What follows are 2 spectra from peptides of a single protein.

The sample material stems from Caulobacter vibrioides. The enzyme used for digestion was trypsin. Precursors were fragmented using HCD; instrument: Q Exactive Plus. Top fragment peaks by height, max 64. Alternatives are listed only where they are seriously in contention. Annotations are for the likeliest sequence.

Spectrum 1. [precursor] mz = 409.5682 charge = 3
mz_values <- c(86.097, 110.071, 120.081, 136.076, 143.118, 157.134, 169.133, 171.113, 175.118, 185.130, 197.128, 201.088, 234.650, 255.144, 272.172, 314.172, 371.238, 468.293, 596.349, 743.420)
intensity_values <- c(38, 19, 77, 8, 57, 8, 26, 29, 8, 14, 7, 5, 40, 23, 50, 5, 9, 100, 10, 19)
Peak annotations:
mz,ion
175.118,y1
272.172,y2
371.238,y3
468.293,y4
234.650,y4(2+)
596.349,y6
743.420,y7
171.113,b2
255.144,y2-17
143.118,a2
157.134,int LA-28
169.133,int PV-28
185.130,int LA
197.128,int PV
201.088,int AE
314.172,int LAE
86.097,immonium L/I
120.081,immonium F
Matches: {"AVLAEFGAPVPR": "99%"}

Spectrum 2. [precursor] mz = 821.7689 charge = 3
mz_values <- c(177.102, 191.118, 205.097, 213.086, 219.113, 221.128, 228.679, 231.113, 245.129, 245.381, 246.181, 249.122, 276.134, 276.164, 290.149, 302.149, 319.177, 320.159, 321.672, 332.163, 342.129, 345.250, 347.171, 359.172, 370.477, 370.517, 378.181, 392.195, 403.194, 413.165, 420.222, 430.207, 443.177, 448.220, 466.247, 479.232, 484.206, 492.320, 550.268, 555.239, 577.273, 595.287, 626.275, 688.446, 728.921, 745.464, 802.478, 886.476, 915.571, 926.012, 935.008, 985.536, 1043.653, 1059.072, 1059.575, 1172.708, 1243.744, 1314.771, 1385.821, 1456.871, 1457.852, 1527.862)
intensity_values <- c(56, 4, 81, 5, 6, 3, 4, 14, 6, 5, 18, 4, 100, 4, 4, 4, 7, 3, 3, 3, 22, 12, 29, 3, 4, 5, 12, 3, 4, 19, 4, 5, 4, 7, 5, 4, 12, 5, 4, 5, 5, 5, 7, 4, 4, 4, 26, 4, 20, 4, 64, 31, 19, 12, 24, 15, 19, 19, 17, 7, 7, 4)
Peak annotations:
mz,ion
246.181,y2
345.250,y3
492.320,y4
688.446,y6
745.464,y7
802.478,y8
915.571,y9
1043.653,y10
1172.708,y11
1243.744,y12
1314.771,y13
1385.821,y14
1456.871,y15
728.921,y15(2+)
1527.862,y16
886.476,y18(2+)
935.008,y19(2+)
985.536,y20(2+)
1059.072,y21(2+)
205.097,b2
276.134,b3
347.171,b4
595.287,b6
926.012,y19-18(2+)
577.273,b6-18
177.102,a2
319.177,a4
191.118,int FA-28
213.086,int PD
219.113,int FA
221.128,int FT-28
231.113,int FT-18
249.122,int FT
290.149,int FAA
302.149,int AFT-18
320.159,int AFT
342.129,int PDE
413.165,int PDEA
443.177,int TPDE
484.206,int PDEAA
555.239,int PDEAAA
1059.575,y21(2+) 13C
Matches: {"GFAAFTPDEAAAAAEKLGGPVFVVK": "99%"}

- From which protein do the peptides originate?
  Succinate--CoA ligase [ADP-forming] subunit beta (sucC, B8GYZ1).

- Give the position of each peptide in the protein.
  AVLAEFGAPVPR (10-21), GFAAFTPDEAAAAAEKLGGPVFVVK (22-46).

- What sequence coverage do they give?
  Coverage by residue: 37 of 399 (9%).